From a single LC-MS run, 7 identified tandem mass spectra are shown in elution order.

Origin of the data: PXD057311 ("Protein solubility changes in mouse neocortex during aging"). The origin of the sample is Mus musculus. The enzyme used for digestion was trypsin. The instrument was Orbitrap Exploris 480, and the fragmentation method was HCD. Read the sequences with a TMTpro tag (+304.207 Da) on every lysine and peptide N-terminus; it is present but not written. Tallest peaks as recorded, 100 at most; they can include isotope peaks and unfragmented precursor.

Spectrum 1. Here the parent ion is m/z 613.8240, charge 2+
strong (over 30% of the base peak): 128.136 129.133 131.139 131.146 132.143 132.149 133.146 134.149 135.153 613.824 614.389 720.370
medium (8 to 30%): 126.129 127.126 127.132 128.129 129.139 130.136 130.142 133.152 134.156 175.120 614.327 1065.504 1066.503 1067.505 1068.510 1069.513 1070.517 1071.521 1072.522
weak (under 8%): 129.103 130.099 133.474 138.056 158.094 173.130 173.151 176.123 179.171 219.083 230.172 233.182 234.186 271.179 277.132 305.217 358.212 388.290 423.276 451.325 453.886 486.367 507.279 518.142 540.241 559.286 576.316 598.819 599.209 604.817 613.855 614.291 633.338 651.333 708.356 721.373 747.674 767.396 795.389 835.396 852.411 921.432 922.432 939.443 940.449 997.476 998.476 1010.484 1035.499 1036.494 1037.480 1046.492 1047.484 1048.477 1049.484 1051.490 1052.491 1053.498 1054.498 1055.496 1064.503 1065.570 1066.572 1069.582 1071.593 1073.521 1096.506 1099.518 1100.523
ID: SDSGGSGSLR
Match probability: 99%
Modified residues: only the fixed ones
Chemical formula: C42[13C]7H84N14[15N]2O20
Precursor error: +9.1 ppm
Matched intensity: 65%
Order taken from the database: none
Fragment ions: 175.120 y1; 576.316 y6; 633.338 y7; 720.370 y8; 835.396 y9; 507.279 b2; 651.333 b4; 708.356 b5; 795.389 b6; 852.411 b7; 939.443 b8; 158.094 y1-17; 271.179 y2-17; 358.212 y3-17; 559.286 y6-17; 921.432 b8-18; 767.396 a6; 604.817 precursor-18^2; 613.824 precursor^2; 305.217 whole tag; 126.129 reporter; 127.126 reporter; 127.132 reporter; 128.129 reporter; 128.136 reporter; 129.133 reporter; 129.139 reporter; 130.136 reporter; 130.142 reporter; 131.139 reporter; 131.146 reporter; 132.143 reporter; 132.149 reporter; 133.146 reporter; 133.152 reporter; 134.149 reporter; 134.156 reporter; 135.153 reporter; 176.123 y1 isotope; 614.327 precursor^2 isotope; 721.373 y8 isotope; 922.432 b8-18 isotope; 940.449 b8 isotope

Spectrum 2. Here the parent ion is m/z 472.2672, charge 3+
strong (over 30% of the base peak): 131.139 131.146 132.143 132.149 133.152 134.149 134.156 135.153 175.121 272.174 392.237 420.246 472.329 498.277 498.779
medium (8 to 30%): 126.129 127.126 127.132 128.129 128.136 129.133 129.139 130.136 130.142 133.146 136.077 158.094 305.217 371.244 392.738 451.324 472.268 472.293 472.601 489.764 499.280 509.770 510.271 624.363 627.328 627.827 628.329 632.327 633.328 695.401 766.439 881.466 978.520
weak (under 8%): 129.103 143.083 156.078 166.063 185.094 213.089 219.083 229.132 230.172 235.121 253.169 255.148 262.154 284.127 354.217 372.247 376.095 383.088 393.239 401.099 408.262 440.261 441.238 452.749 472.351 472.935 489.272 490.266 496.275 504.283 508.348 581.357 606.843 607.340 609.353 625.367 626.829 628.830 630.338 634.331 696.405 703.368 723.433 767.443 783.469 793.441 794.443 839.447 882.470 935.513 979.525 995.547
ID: DPDAANRPVR
Match probability: 98%
Modified residues: only the fixed ones
Chemical formula: C53[13C]7H100N18[15N]2O19
Precursor error: +10.5 ppm
Matched intensity: 77%
Order taken from the database: P2-D3, A5-R7, P8-V9
Fragment ions: 175.121 y1; 371.244 y3; 783.469 y7; 392.237 y7^2; 995.547 y9; 498.277 y9^2; 420.246 b1; 632.327 b3; 703.368 b4; 158.094 y1-17; 354.217 y3-17; 624.363 y5-17; 695.401 y6-17; 766.439 y7-17; 881.466 y8-17; 441.238 y8-17^2; 978.520 y9-17; 489.272 y9-18^2; 489.764 y9-17^2; 472.268 precursor^3; 143.083 internal AA; 185.094 internal PD-28; 213.089 internal PD; 284.127 internal PDA; 305.217 whole tag; 126.129 reporter; 127.126 reporter; 127.132 reporter; 128.129 reporter; 128.136 reporter; 129.133 reporter; 129.139 reporter; 130.136 reporter; 130.142 reporter; 131.139 reporter; 131.146 reporter; 132.143 reporter; 132.149 reporter; 133.146 reporter; 133.152 reporter; 134.149 reporter; 134.156 reporter; 135.153 reporter; 372.247 y3 isotope; 392.738 y7^2 isotope; 393.239 y7^2 2nd isotope; 490.266 y9-17^2 isotope; 498.779 y9^2 isotope; 499.280 y9^2 2nd isotope; 625.367 y5-17 isotope; 633.328 b3 isotope; 634.331 b3 2nd isotope; 696.405 y6-17 isotope; 767.443 y7-17 isotope; 882.470 y8-17 isotope; 979.525 y9-17 isotope

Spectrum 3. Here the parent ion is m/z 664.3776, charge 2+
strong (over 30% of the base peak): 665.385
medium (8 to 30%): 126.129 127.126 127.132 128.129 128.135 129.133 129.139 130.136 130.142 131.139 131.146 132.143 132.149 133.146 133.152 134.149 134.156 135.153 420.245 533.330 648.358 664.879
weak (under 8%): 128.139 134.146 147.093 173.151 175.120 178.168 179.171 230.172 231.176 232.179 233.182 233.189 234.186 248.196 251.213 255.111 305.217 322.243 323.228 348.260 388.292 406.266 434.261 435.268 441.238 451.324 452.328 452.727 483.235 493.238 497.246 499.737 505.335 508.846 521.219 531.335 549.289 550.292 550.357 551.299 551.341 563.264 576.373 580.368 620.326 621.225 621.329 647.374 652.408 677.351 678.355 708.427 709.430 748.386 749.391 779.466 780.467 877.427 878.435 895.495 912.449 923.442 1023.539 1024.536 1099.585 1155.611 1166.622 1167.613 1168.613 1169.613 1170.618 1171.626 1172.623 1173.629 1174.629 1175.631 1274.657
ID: EDAGAEK
Match probability: 90%
Modified residues: only the fixed ones
Chemical formula: C44[13C]14H96N10[15N]4O20
Precursor error: +9.8 ppm
Matched intensity: 62%
Order taken from the database: none
Fragment ions: 451.324 y1; 580.368 y2; 708.427 y4; 779.466 y5; 434.261 b1; 549.289 b2; 620.326 b3; 677.351 b4; 748.386 b5; 877.427 b6; 406.266 a1; 305.217 whole tag; 126.129 reporter; 127.126 reporter; 127.132 reporter; 128.129 reporter; 128.135 reporter; 128.139 reporter; 129.133 reporter; 129.139 reporter; 130.136 reporter; 130.142 reporter; 131.139 reporter; 131.146 reporter; 132.143 reporter; 132.149 reporter; 133.146 reporter; 133.152 reporter; 134.146 reporter; 134.149 reporter; 134.156 reporter; 135.153 reporter; 435.268 b1 isotope; 452.328 y1 isotope; 550.292 b2 isotope; 551.299 b2 2nd isotope; 678.355 b4 isotope

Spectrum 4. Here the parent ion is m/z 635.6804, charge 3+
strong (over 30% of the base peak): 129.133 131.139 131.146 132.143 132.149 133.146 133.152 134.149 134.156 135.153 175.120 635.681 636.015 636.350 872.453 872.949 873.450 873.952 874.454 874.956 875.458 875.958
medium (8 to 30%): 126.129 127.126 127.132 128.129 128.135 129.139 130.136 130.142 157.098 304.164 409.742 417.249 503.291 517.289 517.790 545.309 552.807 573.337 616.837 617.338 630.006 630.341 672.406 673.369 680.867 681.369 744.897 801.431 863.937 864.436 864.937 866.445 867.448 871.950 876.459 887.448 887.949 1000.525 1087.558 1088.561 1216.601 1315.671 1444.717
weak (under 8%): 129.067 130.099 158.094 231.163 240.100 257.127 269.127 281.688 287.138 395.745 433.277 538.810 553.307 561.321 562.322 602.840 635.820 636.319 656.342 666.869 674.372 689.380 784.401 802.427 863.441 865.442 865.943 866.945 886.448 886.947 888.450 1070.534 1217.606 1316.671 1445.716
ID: REVESQAQQQLER
Match probability: 99%
Modified residues: only the fixed ones
Chemical formula: C72[13C]7H134N24[15N]2O28
Precursor error: +8.2 ppm
Matched intensity: 67%
Order taken from the database: none
Fragment ions: 175.120 y1; 304.164 y2; 417.249 y3; 545.309 y4; 673.369 y5; 801.431 y6; 1000.525 y8; 1087.558 y9; 1216.601 y10; 1315.671 y11; 1444.717 y12; 231.163 b1^2; 409.742 b4^2; 517.289 b6^2; 552.807 b7^2; 616.837 b8^2; 680.867 b9^2; 744.897 b10^2; 158.094 y1-17; 287.138 y2-17; 656.342 y5-17; 784.401 y6-17; 1070.534 y9-17; 573.337 b2-17; 672.406 b3-17; 630.006 precursor-17^3; 635.681 precursor^3; 257.127 internal QQ; 126.129 reporter; 127.126 reporter; 127.132 reporter; 128.129 reporter; 128.135 reporter; 129.133 reporter; 129.139 reporter; 130.136 reporter; 130.142 reporter; 131.139 reporter; 131.146 reporter; 132.143 reporter; 132.149 reporter; 133.146 reporter; 133.152 reporter; 134.149 reporter; 134.156 reporter; 135.153 reporter; 517.790 b6^2 isotope; 553.307 b7^2 isotope; 617.338 b8^2 isotope; 630.341 precursor-17^3 isotope; 636.015 precursor^3 isotope; 636.350 precursor^3 2nd isotope; 674.372 y5 isotope; 681.369 b9^2 isotope; 802.427 y6 isotope; 1088.561 y9 isotope; 1217.606 y10 isotope; 1316.671 y11 isotope; 1445.716 y12 isotope

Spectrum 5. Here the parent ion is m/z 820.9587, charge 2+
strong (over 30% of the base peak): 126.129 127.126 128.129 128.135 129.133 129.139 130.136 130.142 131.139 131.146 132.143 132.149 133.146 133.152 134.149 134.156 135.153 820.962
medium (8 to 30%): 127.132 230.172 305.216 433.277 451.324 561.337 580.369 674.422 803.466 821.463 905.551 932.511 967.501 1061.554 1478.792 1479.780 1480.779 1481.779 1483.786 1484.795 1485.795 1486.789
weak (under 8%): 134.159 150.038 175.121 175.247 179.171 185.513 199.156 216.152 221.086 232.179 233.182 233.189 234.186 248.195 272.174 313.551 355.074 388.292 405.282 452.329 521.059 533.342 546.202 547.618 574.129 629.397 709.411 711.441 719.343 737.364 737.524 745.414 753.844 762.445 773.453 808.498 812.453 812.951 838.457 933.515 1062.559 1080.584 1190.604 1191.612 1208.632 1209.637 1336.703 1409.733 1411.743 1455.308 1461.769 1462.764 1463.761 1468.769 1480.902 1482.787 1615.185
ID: QQLEEEEK
Match probability: 99%
Modified residues: only the fixed ones
Chemical formula: C58[13C]14H119N13[15N]4O25
Precursor error: +7.0 ppm
Matched intensity: 81%
Order taken from the database: none
Fragment ions: 451.324 y1; 580.369 y2; 709.411 y3; 838.457 y4; 967.501 y5; 1080.584 y6; 433.277 b1; 561.337 b2; 674.422 b3; 803.466 b4; 932.511 b5; 1061.554 b6; 1190.604 b7; 405.282 a1; 533.342 a2; 812.453 precursor-17^2; 820.962 precursor^2; 305.216 whole tag; 126.129 reporter; 127.126 reporter; 127.132 reporter; 128.129 reporter; 128.135 reporter; 129.133 reporter; 129.139 reporter; 130.136 reporter; 130.142 reporter; 131.139 reporter; 131.146 reporter; 132.143 reporter; 132.149 reporter; 133.146 reporter; 133.152 reporter; 134.149 reporter; 134.156 reporter; 134.159 reporter; 135.153 reporter; 452.329 y1 isotope; 812.951 precursor-17^2 isotope; 821.463 precursor^2 isotope; 933.515 b5 isotope; 1062.559 b6 isotope; 1191.612 b7 isotope

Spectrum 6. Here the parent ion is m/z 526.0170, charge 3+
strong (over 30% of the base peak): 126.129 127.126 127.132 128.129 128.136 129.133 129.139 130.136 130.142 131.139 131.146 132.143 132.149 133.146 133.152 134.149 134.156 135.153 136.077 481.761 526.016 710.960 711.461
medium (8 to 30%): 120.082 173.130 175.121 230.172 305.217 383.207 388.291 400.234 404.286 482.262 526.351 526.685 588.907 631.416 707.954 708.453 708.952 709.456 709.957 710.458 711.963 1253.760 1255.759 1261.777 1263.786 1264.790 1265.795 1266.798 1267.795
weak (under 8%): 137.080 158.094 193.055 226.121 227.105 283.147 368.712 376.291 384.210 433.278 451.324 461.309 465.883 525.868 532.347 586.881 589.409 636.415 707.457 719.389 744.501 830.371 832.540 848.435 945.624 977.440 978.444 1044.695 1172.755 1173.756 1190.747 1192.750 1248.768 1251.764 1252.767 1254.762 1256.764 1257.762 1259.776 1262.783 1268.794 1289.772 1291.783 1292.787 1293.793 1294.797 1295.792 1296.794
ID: VQVLKPQR
Match probability: 99%
Modified residues: only the fixed ones
Chemical formula: C59[13C]14H128N16[15N]4O17
Precursor error: +11.0 ppm
Matched intensity: 71%
Order taken from the database: P6-Q7
Fragment ions: 175.121 y1; 400.234 y3; 832.540 y4; 945.624 y5; 1044.695 y6; 1172.755 y7; 586.881 y7^2; 404.286 b1; 532.347 b2; 631.416 b3; 744.501 b4; 588.907 b5^2; 158.094 y1-17; 383.207 y3-17; 376.291 a1; 526.016 precursor^3; 305.217 whole tag; 126.129 reporter; 127.126 reporter; 127.132 reporter; 128.129 reporter; 128.136 reporter; 129.133 reporter; 129.139 reporter; 130.136 reporter; 130.142 reporter; 131.139 reporter; 131.146 reporter; 132.143 reporter; 132.149 reporter; 133.146 reporter; 133.152 reporter; 134.149 reporter; 134.156 reporter; 135.153 reporter; 384.210 y3-17 isotope; 526.351 precursor^3 isotope; 526.685 precursor^3 2nd isotope; 589.409 b5^2 isotope; 1173.756 y7 isotope

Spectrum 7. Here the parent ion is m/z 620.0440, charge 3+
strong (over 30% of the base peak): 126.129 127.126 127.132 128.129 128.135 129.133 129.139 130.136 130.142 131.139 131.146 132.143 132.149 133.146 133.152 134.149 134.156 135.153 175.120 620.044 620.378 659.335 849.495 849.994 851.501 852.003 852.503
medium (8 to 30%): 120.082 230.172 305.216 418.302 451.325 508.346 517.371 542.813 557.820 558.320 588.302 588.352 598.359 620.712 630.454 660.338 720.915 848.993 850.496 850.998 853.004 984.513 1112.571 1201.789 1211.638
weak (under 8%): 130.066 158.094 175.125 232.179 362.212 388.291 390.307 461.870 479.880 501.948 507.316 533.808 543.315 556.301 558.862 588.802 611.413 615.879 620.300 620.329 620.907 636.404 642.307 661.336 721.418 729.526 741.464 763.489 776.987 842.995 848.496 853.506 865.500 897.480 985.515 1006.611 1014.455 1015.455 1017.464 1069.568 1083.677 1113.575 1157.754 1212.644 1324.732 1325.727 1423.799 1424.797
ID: IVLVQSVRPGGAAMR
Match probability: 99%
Modified residues: only the fixed ones
Chemical formula: C75[13C]7H145N23[15N]2O21S
Precursor error: +8.5 ppm
Matched intensity: 73%
Order taken from the database: Q5-R8, P9-A12
Fragment ions: 175.120 y1; 659.335 y7; 720.915 y14^2; 418.302 b1; 517.371 b2; 630.454 b3; 729.526 b4; 741.464 b12^2; 776.987 b13^2; 158.094 y1-17; 642.307 y7-17; 897.480 y9-17; 984.513 y10-17; 1112.571 y11-17; 556.301 y11-18^2; 1211.638 y12-17; 1324.732 y13-17; 1423.799 y14-17; 390.307 a1; 620.044 precursor^3; 305.216 whole tag; 126.129 reporter; 127.126 reporter; 127.132 reporter; 128.129 reporter; 128.135 reporter; 129.133 reporter; 129.139 reporter; 130.136 reporter; 130.142 reporter; 131.139 reporter; 131.146 reporter; 132.143 reporter; 132.149 reporter; 133.146 reporter; 133.152 reporter; 134.149 reporter; 134.156 reporter; 135.153 reporter; 620.378 precursor^3 isotope; 620.712 precursor^3 2nd isotope; 660.338 y7 isotope; 661.336 y7 2nd isotope; 721.418 y14^2 isotope; 985.515 y10-17 isotope; 1113.575 y11-17 isotope; 1212.644 y12-17 isotope; 1325.727 y13-17 isotope; 1424.797 y14-17 isotope